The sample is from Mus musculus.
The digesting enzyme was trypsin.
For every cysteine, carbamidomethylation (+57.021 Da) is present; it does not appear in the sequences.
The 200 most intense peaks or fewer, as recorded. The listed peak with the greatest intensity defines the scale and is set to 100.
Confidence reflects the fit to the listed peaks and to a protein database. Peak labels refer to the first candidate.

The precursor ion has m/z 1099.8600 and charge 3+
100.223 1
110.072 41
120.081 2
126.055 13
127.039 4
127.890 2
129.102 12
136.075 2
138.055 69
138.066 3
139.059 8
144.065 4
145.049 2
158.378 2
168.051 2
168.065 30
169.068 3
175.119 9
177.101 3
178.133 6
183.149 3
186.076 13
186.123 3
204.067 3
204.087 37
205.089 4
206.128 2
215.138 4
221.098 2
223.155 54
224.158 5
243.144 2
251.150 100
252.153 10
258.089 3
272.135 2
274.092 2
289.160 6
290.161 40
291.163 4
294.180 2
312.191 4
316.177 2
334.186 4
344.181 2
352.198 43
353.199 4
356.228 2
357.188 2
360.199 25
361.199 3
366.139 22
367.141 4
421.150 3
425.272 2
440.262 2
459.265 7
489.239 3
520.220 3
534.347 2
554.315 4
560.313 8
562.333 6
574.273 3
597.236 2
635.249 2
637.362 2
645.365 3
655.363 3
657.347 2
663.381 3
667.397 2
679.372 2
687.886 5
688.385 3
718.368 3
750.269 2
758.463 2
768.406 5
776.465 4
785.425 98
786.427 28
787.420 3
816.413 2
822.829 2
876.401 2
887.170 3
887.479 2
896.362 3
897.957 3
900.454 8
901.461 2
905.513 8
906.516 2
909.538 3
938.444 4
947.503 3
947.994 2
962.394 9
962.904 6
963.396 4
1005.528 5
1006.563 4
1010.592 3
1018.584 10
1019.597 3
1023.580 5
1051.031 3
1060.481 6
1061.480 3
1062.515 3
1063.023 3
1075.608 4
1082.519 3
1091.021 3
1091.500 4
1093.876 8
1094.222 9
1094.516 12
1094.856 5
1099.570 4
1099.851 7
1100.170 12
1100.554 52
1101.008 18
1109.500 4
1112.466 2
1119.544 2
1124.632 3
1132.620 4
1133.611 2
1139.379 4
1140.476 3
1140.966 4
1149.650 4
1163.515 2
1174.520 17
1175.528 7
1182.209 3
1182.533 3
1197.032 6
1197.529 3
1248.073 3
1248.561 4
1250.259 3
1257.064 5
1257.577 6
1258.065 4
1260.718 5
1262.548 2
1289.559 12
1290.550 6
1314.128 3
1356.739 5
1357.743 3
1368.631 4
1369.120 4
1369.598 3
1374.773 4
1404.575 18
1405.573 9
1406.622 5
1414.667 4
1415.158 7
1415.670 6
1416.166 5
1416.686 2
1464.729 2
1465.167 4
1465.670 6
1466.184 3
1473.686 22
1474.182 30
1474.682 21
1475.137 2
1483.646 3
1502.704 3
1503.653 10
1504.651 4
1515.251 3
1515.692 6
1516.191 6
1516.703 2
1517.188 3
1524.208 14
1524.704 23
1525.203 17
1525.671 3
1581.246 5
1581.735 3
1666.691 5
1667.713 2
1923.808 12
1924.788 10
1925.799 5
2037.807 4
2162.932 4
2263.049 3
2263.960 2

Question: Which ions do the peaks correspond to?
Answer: [(175.119, "y1 +R"), (289.160, "y2 +N"), (360.199, "y3 +A"), (459.265, "y4 +V"), (560.313, "y5 +T"), (785.425, "y7 +PQ"), (900.454, "y8 +D"), (1060.481, "y9 +C"), (1174.520, "y10 +N"), (1289.559, "y11 +D"), (1404.575, "y12 +D"), (1503.653, "y13 +V"), (1666.691, "y14 +Y"), (1923.808, "y16 +PC"), (962.394, "y16^2+"), (2037.807, "y17 +N"), (1140.476, "y20^2+ +GGK"), (1197.032, "y21^2+ +L"), (1368.631, "y24^2+ +TLE"), (1473.686, "y26^2+ +PI"), (1524.208, "y27^2+ +T"), (251.150, "b2 +HL"), (352.198, "b3 +T"), (562.333, "b5 +PI"), (663.381, "b6 +T"), (776.465, "b7 +L"), (905.513, "b8 +E"), (1018.584, "b9 +L"), (1075.608, "b10 +G"), (1132.620, "b11 +G"), (1260.718, "b12 +K"), (1374.773, "b13 +N"), (687.886, "b13^2+"), (897.957, "b16^2+ +PCY"), (947.503, "b17^2+ +V"), (1062.515, "b19^2+ +DD"), (1119.544, "b20^2+ +N"), (1257.064, "b22^2+ +CD"), (272.135, "y2-NH3"), (768.406, "y7-NH3"), (1465.167, "y26-NH3^2+"), (1515.692, "y27-NH3^2+"), (334.186, "b3-H2O"), (645.365, "b6-H2O"), (758.463, "b7-H2O"), (1356.739, "b13-H2O"), (679.372, "b13-NH3^2+"), (1248.073, "b22-H2O^2+"), (223.155, "a2"), (1099.851, "parent^3+"), (186.123, "GK internal"), (215.138, "LT internal"), (243.144, "KN internal"), (258.089, "PC internal"), (294.180, "LTP-H2O internal"), (312.191, "LTP internal"), (344.181, "TLE internal"), (356.228, "LGGK internal"), (357.188, "GGKN internal"), (421.150, "PCY internal"), (425.272, "LTPI internal"), (520.220, "PCYV internal"), (554.315, "PITLE internal"), (635.249, "PCYVD internal"), (667.397, "PITLEL internal"), (750.269, "PCYVDD internal"), (110.072, "Imm-H"), (136.075, "Imm-Y"), (224.158, "a2 iso1"), (252.153, "b2 iso1"), (353.199, "b3 iso1"), (361.199, "y3 iso1"), (688.385, "b13^2+ iso1"), (786.427, "y7 iso1"), (901.461, "y8 iso1"), (906.516, "b8 iso1"), (962.904, "y16^2+ iso1"), (963.396, "y16^2+ iso2"), (1061.480, "y9 iso1"), (1063.023, "b19^2+ iso1"), (1175.528, "y10 iso1"), (1197.529, "y21^2+ iso1"), (1257.577, "b22^2+ iso1"), (1357.743, "b13-H2O iso1"), (1405.573, "y12 iso1"), (1465.670, "y26-NH3^2+ iso1"), (1466.184, "y26-NH3^2+ iso2"), (1474.182, "y26^2+ iso1"), (1474.682, "y26^2+ iso2"), (1504.651, "y13 iso1"), (1516.191, "y27-NH3^2+ iso1"), (1516.703, "y27-NH3^2+ iso2"), (1524.704, "y27^2+ iso1"), (1525.203, "y27^2+ iso2")]

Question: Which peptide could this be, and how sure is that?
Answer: HLTPITLELGGKNPCYVDDNCDPQTVANR
Assignment confidence: 0.99

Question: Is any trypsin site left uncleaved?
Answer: After K12; 1 in total.

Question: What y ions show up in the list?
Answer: y1, y2, y3, y4, y5, y7, y8, y9, y10, y11, y12, y13, y14, y16, y17, y20, y21, y24, y26 and y27.